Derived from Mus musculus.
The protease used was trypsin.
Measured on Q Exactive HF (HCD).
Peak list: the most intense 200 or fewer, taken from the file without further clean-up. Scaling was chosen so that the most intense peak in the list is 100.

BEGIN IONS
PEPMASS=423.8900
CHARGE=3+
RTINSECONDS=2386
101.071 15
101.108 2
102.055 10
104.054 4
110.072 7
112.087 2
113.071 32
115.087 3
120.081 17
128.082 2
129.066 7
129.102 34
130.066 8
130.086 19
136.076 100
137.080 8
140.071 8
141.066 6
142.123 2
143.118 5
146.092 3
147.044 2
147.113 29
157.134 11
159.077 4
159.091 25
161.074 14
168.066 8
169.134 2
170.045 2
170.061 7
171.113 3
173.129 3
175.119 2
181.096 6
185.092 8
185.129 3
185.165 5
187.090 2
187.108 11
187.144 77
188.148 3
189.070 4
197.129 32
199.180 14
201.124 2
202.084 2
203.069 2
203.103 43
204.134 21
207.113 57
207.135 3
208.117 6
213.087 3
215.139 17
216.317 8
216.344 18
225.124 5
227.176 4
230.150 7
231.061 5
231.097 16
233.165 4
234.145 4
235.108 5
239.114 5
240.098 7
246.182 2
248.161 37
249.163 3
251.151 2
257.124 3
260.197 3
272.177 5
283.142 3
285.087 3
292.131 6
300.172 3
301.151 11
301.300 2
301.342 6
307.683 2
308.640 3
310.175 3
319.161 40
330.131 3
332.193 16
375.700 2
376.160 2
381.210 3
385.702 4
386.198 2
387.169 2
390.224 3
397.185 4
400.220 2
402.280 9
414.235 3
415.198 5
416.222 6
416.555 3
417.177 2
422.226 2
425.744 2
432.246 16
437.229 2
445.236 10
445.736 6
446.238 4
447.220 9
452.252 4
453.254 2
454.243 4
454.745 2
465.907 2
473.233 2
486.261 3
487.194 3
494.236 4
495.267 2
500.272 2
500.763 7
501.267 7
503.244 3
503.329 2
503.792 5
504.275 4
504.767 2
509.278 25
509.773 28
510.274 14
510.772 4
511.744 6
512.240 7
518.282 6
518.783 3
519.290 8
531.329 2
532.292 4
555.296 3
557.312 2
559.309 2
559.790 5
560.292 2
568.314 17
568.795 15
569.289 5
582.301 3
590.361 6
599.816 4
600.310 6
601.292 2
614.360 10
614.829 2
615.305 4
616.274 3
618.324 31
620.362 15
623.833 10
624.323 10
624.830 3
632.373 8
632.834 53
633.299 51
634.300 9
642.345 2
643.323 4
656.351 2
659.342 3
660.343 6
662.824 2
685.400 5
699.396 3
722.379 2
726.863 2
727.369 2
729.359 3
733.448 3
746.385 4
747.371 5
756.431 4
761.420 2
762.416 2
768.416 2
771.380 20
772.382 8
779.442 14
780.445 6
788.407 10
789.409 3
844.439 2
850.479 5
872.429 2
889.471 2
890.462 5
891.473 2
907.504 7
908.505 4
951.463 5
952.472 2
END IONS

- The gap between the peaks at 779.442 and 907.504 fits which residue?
  Observed 128.062, residue mass 128.059, matched to glutamine (Q).

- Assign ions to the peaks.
  147.113 y1, 248.161 y2, 519.290 y4, 632.373 y5, 779.442 y6, 390.224 y6(2+), 907.504 y7, 518.282 y8(2+), 599.816 y9(2+), 235.108 b2, 454.243 b7(2+), 129.102 y1-H2O, 130.086 y1-NH3, 230.150 y2-H2O, 614.360 y5-H2O, 307.683 y5-H2O(2+), 762.416 y6-NH3, 509.278 y8-H2O(2+), 509.773 y8-NH3(2+), 889.471 b7-H2O, 445.236 b7-H2O(2+), 503.244 b8-NH3(2+), 207.113 a2, 532.292 internal FLRD, 101.071 imm. Q, 101.108 imm. K, 112.087 imm. R-NH3, 120.081 imm. F, 136.076 imm. Y, 137.080 imm. Y M+1, 208.117 a2 M+1, 249.163 y2 M+1, 445.736 b7-H2O(2+) M+1, 446.238 b7-H2O(2+) M+2, 454.745 b7(2+) M+1, 510.274 y8-NH3(2+) M+1, 510.772 y8-NH3(2+) M+2, 518.783 y8(2+) M+1, 780.445 y6 M+1, 908.505 y7 M+1

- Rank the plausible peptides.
  - AYQQFLRDTK: very high

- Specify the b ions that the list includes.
  b2 and b7.

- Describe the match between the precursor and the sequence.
  The error is -2.5 ppm, given a calculated m/z of 423.8911.

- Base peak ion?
  The ion imm. Y accounts for m/z 136.076: the immonium ion of tyrosine.